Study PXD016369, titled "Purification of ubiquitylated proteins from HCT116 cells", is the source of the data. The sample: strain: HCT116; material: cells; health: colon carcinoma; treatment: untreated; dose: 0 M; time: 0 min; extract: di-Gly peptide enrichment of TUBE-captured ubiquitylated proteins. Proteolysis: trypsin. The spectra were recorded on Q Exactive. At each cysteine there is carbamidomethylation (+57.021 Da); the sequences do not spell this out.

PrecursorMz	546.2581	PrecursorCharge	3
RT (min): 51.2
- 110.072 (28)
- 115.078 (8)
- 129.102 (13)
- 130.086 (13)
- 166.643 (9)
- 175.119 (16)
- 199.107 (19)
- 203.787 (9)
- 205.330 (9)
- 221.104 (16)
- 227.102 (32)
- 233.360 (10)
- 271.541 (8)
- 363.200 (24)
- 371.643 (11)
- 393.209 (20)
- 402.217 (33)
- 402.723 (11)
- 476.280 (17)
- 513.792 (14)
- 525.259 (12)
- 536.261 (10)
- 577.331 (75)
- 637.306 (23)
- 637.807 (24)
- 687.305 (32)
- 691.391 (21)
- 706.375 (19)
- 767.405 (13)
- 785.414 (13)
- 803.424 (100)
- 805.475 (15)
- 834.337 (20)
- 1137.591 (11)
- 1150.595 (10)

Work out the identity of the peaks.
y1 +R 175.119; y3 +TS 363.200; y4 +I 476.280; y5 +T 577.331; y6 +E 706.375; y7 +P 803.424; y7++ 402.217; b6 687.305; b7 +M(+15.99) 834.337; y7-H2O 785.414; y7-H2O++ 393.209; PE-CO internal 199.107; PE internal 227.102

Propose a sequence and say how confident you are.
1. GK(+114.04)NASDM(+15.99)PETITSR, almost certain

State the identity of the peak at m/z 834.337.
The ion b7 gives the peak at m/z 834.337; it corresponds to the first 7 residues (GKNASDM), charge 1+.